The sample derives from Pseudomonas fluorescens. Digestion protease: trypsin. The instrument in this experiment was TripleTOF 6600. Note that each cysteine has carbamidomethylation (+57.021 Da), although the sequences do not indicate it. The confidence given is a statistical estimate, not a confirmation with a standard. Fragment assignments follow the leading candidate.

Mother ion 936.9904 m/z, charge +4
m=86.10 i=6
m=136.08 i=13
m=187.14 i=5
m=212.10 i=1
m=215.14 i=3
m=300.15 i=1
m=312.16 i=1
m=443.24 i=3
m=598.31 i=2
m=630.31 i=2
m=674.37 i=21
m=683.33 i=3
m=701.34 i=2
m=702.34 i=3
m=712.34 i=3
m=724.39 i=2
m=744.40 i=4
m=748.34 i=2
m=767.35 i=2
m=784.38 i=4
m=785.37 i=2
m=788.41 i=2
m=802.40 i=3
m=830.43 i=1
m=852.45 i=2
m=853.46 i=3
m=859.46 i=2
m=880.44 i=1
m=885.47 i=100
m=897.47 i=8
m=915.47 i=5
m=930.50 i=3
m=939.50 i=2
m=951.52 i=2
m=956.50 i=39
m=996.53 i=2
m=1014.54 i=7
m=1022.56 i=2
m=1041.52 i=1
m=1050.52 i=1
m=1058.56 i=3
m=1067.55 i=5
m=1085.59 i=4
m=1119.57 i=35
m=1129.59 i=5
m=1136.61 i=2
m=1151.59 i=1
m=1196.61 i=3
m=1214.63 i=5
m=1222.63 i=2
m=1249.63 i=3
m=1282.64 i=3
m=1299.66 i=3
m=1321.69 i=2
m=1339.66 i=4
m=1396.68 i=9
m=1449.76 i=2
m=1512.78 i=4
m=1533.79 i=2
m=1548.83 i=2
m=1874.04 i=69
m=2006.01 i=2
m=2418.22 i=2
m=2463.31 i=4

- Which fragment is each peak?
  674.37: y6
788.41: y7 +N
885.47: y8 +P
443.24: y8 2+
956.50: y9 +A
1119.57: y10 +Y
1282.64: y11 +Y
1339.66: y12 +G
1396.68: y13 +G
2006.01: y19
1067.55: y20 2+ +Q
2418.22: y23 +NAV
215.14: b2 +TL
630.31: b6
701.34: b7 +A
802.40: b8 +T
915.47: b9 +I
1014.54: b10 +V
1085.59: b11 +A
1214.63: b12 +E
1512.78: b15 +LNA
2463.31: b25
1058.56: y20-H2O 2+
1321.69: y25-H2O 2+
683.33: b7-H2O
784.38: b8-H2O
785.37: b8-NH3
897.47: b9-H2O
996.53: b10-H2O
1196.61: b12-H2O
187.14: a2
212.10: PN internal
312.16: PVD internal
86.10: imm(L/I)
136.08: imm(Y)

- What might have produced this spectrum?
  TLTANEATIVAELNAVQGKPVDIGGYYAPNPELTSK [secure, 99%]